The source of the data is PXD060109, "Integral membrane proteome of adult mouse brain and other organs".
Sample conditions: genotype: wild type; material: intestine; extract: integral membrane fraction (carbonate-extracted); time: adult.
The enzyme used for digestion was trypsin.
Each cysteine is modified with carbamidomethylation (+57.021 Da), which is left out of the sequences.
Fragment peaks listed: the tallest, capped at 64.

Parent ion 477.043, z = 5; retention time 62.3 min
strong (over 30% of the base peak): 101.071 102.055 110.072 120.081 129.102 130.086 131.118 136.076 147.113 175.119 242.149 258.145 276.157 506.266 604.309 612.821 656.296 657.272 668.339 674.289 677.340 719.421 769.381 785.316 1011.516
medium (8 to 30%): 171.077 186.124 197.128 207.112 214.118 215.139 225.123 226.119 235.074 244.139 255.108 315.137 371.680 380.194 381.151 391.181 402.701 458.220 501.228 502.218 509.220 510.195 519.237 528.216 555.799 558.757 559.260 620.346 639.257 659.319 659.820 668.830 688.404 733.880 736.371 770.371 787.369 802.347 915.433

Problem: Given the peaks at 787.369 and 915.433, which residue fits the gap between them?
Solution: The peaks are 128.064 apart, matching glutamine (Q) with residue mass 128.059.

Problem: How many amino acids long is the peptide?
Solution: It contains 20 residues.

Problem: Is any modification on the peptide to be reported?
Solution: None to report.

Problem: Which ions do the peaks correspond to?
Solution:
101.071  imm. Q
102.055  imm. E
110.072  imm. H
120.081  imm. F
129.102  y1-H2O
130.086  y1-NH3
147.113  y1
186.124  internal NV-CO
214.118  internal NV
225.123  b2-NH3
242.149  b2
258.145  y2-H2O
276.157  y2
381.151  internal HQD
391.181  y3
458.220  b8(2+)
501.228  y4-H2O
502.218  y4-NH3
506.266  y8(2+)
510.195  internal HQDE
519.237  y4
555.799  y9(2+)
604.309  y10-NH3(2+)
612.821  y10(2+)
656.296  y5
668.339  y11-H2O(2+)
668.830  y11-NH3(2+)
677.340  y11(2+)
733.880  y12(2+)
769.381  y6
787.369  b7
915.433  b8
1011.516  y8

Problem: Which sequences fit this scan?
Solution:
1. IQSSHSFQLENVNKLHQDEK (99%)

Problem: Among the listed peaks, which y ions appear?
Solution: y1, y2, y3, y4, y5, y6, y8, y9, y10, y11 and y12.

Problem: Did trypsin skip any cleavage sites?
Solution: Uncut after K14; total 1.

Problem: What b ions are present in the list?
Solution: b2, b7 and b8.

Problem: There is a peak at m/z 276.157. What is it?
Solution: At m/z 276.157 the ion is y2, which denotes the last 2 residues (EK), charge 1+.